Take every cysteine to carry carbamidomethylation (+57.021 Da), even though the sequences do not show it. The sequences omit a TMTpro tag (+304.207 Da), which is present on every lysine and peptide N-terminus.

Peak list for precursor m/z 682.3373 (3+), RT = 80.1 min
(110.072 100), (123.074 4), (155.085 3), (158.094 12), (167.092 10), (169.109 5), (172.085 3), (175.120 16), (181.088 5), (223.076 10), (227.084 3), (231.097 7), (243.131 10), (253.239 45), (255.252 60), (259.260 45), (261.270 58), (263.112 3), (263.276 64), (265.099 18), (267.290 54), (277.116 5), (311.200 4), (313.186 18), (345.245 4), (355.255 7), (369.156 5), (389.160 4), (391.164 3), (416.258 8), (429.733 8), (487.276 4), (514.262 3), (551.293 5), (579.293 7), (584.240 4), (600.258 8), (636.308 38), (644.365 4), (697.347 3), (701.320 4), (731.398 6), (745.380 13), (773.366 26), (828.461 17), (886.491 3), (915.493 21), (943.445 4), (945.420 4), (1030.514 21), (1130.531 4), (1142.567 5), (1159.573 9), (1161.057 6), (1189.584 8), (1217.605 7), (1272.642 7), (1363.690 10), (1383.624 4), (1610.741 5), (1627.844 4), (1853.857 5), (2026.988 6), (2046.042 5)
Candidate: NCGHLEDSPSLDQLR - near certain, 99%
Formula: C78[13C]7H138N24[15N]2O30S | Precursor mass error: -3.3 ppm | Cleavages seen: 11 of 14 | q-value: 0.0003 | Protein: Arginine--tRNA ligase, cytoplasmic (RARS1, P37880) | Residues: 31-45 | Protein's organism: Cricetulus griseus | Precursor neutral mass: 2043.990 Da
Assignments:
175.120  y1
416.258  y3
644.365  y5
731.398  y6
828.461  y7
915.493  y8
1030.514  y9
1159.573  y10
1272.642  y11
579.293  b2
636.308  b3
773.366  b4
1130.531  b7
701.320  b10++
158.094  y1-NH3
514.262  y4-NH3
1383.624  b10-H2O
1853.857  b14-NH3
551.293  a2
110.072  Imm-H

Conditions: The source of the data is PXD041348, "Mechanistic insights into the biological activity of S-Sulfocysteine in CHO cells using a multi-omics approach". Taxonomy: Cricetulus griseus. Experimental condition: run type: fraction series; strain: CHO-K1 GS; material: cells; extract: tryptic peptides, high pH reversed-phase fraction; fraction: fraction 1. The digesting enzyme was trypsin. The mass spectrometer was timsTOF Pro.